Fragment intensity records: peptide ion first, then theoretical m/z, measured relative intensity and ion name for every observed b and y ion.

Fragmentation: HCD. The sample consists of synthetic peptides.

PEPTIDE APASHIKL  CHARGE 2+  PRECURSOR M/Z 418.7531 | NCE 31
132.10 | 0.070 "y1"
169.10 | 0.258 "b2"
240.13 | 0.031 "b3"
255.67 | 0.006 "y4^2+"
260.20 | 0.232 "y2"
299.19 | 0.006 "y5^2+"
334.71 | 0.030 "y6^2+"
373.28 | 0.078 "y3"
383.23 | 1.000 "y7^2+"
464.23 | 0.059 "b5"
510.34 | 0.063 "y4"
577.31 | 0.060 "b6"
597.37 | 0.174 "y5"
668.41 | 0.399 "y6"
705.40 | 0.012 "b7"
765.46 | 0.142 "y7"

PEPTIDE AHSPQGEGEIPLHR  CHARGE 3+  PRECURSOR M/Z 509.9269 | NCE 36
175.12 | 0.303 "y1"
209.10 | 0.232 "b2"
261.13 | 0.044 "b5^2+"
261.66 | 0.284 "y4^2+"
296.14 | 0.163 "b3"
312.18 | 0.166 "y2"
425.26 | 0.177 "y3"
521.25 | 0.052 "b5"
522.31 | 1.000 "y4"
578.27 | 0.029 "b6"
616.82 | 0.025 "y11^2+"
635.40 | 0.103 "y5"
707.31 | 0.066 "b7"
764.33 | 0.074 "b8"
821.46 | 0.113 "y7"
893.37 | 0.177 "b9"
1007.53 | 0.078 "y9"

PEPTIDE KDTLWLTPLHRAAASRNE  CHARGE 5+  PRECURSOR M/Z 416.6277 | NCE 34
148.06 | 0.288 "y1"
173.09 | 0.011 "b3^2+"
244.13 | 0.365 "b2"
262.10 | 0.013 "y2"
337.84 | 0.012 "y9^3+"
345.18 | 0.278 "b3"
375.54 | 0.019 "y10^3+"
407.89 | 0.367 "y11^3+"
437.73 | 0.072 "y8^2+"
441.57 | 0.062 "y12^3+"
458.26 | 0.158 "b4"
505.24 | 0.033 "y4"
506.26 | 0.442 "y9^2+"
562.80 | 0.369 "y10^2+"
611.33 | 1.000 "y11^2+"
644.34 | 0.044 "b5"
647.31 | 0.044 "y6"
661.85 | 0.274 "y12^2+"
718.39 | 0.168 "y13^2+"
858.47 | 0.027 "b7"

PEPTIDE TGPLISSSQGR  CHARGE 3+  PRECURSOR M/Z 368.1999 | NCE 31
159.08 | 0.706 "b2"
175.12 | 0.808 "y1"
232.14 | 1.000 "y2"
256.13 | 0.747 "b3"
360.20 | 0.495 "y3"
369.21 | 0.344 "b4"
447.23 | 0.384 "y4"
534.26 | 0.168 "y5"
621.30 | 0.656 "y6"
734.38 | 0.392 "y7"

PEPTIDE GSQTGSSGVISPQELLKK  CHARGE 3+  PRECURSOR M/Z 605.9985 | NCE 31
145.06 | 0.218 "b2"
147.11 | 0.285 "y1"
273.12 | 0.122 "b3"
275.21 | 0.183 "y2"
374.17 | 0.174 "b4"
388.29 | 0.109 "y3"
428.27 | 0.663 "y7^2+"
471.78 | 0.565 "y8^2+"
501.38 | 0.069 "y4"
528.33 | 0.339 "y9^2+"
577.86 | 0.071 "y10^2+"
606.37 | 0.626 "y11^2+"
630.42 | 0.069 "y5"
649.89 | 0.245 "y12^2+"
693.40 | 0.228 "y13^2+"
721.91 | 0.634 "y14^2+"
772.44 | 0.861 "y15^2+"
855.53 | 0.958 "y7"
942.56 | 1.000 "y8"
1055.65 | 0.570 "y9"
1211.74 | 0.072 "y11"

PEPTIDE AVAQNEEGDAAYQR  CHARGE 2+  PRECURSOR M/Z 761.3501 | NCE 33
171.11 | 0.698 "b2"
175.12 | 0.409 "y1"
242.15 | 0.175 "b3"
303.18 | 0.202 "y2"
466.24 | 0.325 "y3"
484.25 | 0.058 "b5"
537.28 | 0.305 "y4"
608.32 | 0.648 "y5"
613.29 | 0.059 "b6"
723.34 | 0.202 "y6"
780.36 | 0.991 "y7"
909.41 | 1.000 "y8"
1038.45 | 0.470 "y9"
1152.49 | 0.886 "y10"
1280.55 | 0.218 "y11"
1351.59 | 0.294 "y12"

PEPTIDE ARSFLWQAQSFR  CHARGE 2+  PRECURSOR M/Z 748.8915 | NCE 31
175.12 | 0.818 "y1"
228.15 | 0.427 "b2"
315.18 | 0.161 "b3"
322.19 | 0.139 "y2"
381.21 | 0.055 "b6^2+"
409.22 | 0.172 "y3"
462.25 | 0.106 "b4"
480.76 | 0.117 "b8^2+"
537.28 | 0.161 "y4"
575.33 | 0.393 "b5"
588.30 | 0.094 "b10^2+"
608.32 | 0.380 "y5"
713.37 | 0.100 "y11^2+"
736.37 | 0.691 "y6"
761.41 | 0.303 "b6"
889.47 | 0.362 "b7"
922.45 | 1.000 "y7"
960.51 | 0.302 "b8"
1035.54 | 0.539 "y8"
1088.56 | 0.438 "b9"
1175.60 | 0.221 "b10"
1182.61 | 0.288 "y9"
1269.64 | 0.994 "y10"
1322.66 | 0.345 "b11"

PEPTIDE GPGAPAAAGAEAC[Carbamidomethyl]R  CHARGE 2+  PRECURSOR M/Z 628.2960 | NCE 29
155.08 | 0.037 "b2"
175.12 | 0.017 "y1"
212.10 | 0.169 "b3"
283.14 | 0.510 "b4"
335.15 | 0.008 "y2"
380.19 | 0.031 "b5"
406.19 | 0.026 "y3"
451.23 | 0.052 "b6"
487.23 | 0.641 "y10^2+"
522.27 | 0.046 "b7"
522.75 | 0.029 "y11^2+"
535.23 | 0.026 "y4"
593.30 | 0.035 "b8"
599.79 | 0.034 "y13^2+"
606.27 | 0.035 "y5"
663.29 | 0.159 "y6"
721.36 | 0.008 "b10"
734.33 | 0.144 "y7"
805.36 | 0.131 "y8"
876.40 | 0.076 "y9"
973.45 | 1.000 "y10"
1044.49 | 0.009 "y11"
1101.51 | 0.054 "y12"

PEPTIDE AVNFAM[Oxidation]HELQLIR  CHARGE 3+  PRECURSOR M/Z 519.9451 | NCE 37
171.11 | 0.479 "b2"
175.12 | 0.509 "y1"
285.16 | 0.134 "b3"
288.20 | 0.168 "y2"
401.29 | 0.250 "y3"
432.22 | 0.015 "b4"
454.77 | 0.794 "y7^2+"
528.29 | 0.180 "y8^2+"
529.35 | 0.429 "y4"
563.81 | 0.191 "y9^2+"
637.34 | 0.137 "y10^2+"
642.43 | 0.785 "y5"
694.36 | 0.156 "y11^2+"
771.47 | 1.000 "y6"
908.53 | 0.987 "y7"
1055.57 | 0.108 "y8"
1126.60 | 0.103 "y9"

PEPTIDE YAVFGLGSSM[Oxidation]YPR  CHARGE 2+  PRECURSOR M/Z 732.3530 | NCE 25
175.12 | 0.020 "y1"
235.11 | 0.854 "b2"
272.17 | 0.140 "y2"
334.18 | 0.583 "b3"
407.18 | 0.004 "y7^2+"
435.24 | 0.067 "y3"
463.72 | 0.038 "y8^2+"
481.24 | 0.084 "b4"
492.23 | 0.042 "y9^2+"
538.27 | 0.094 "b5"
565.77 | 0.302 "y10^2+"
582.27 | 0.045 "y4"
615.30 | 0.183 "y11^2+"
650.82 | 0.012 "y12^2+"
651.35 | 0.130 "b6"
669.30 | 0.131 "y5"
708.37 | 0.031 "b7"
756.33 | 0.214 "y6"
795.40 | 0.010 "b8"
813.36 | 1.000 "y7"
882.44 | 0.004 "b9"
926.44 | 0.222 "y8"
983.46 | 0.728 "y9"
1029.47 | 0.009 "b10"
1130.53 | 0.543 "y10"
1192.53 | 0.016 "b11"
1229.60 | 0.074 "y11"
1300.64 | 0.010 "y12"

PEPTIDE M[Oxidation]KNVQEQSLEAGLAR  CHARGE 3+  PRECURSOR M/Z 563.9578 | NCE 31
175.12 | 0.109 "y1"
180.12 | 0.002 "y3^2+"
208.63 | 0.008 "y4^2+"
244.15 | 0.009 "y5^2+"
245.13 | 0.013 "b4^2+"
246.16 | 0.114 "y2"
276.14 | 0.079 "b2"
308.67 | 0.005 "y6^2+"
309.16 | 0.074 "b5^2+"
359.24 | 0.057 "y3"
365.22 | 0.017 "y7^2+"
373.68 | 0.131 "b6^2+"
390.18 | 0.050 "b3"
416.26 | 0.536 "y4"
437.71 | 0.067 "b7^2+"
481.22 | 0.140 "b8^2+"
487.30 | 0.851 "y5"
489.25 | 0.119 "b4"
537.28 | 0.012 "y10^2+"
537.77 | 0.011 "b9^2+"
602.29 | 0.020 "b10^2+"
616.34 | 1.000 "y6"
666.32 | 0.008 "b12^2+"
707.87 | 0.004 "y13^2+"
729.43 | 0.307 "y7"
746.35 | 0.114 "b6"
771.92 | 0.009 "y14^2+"
816.46 | 0.482 "y8"
874.41 | 0.045 "b7"
944.52 | 0.068 "y9"
961.44 | 0.060 "b8"
1073.56 | 0.045 "y10"

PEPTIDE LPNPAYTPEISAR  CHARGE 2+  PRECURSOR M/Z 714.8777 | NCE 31
175.12 | 0.050 "y1"
211.14 | 0.166 "b2"
246.16 | 0.009 "y2"
325.19 | 0.152 "b3"
333.19 | 0.035 "y3"
336.69 | 0.037 "y6^2+"
387.21 | 0.011 "y7^2+"
422.24 | 0.016 "b4"
446.27 | 0.068 "y4"
493.28 | 0.057 "b5"
552.79 | 0.339 "y10^2+"
575.31 | 0.019 "y5"
609.81 | 0.052 "y11^2+"
656.34 | 0.027 "b6"
658.34 | 0.119 "y12^2+"
672.37 | 0.551 "y6"
757.39 | 0.015 "b7"
773.42 | 0.400 "y7"
936.48 | 0.493 "y8"
983.48 | 0.009 "b9"
1007.52 | 0.204 "y9"
1104.57 | 1.000 "y10"
1218.61 | 0.334 "y11"
1315.66 | 0.034 "y12"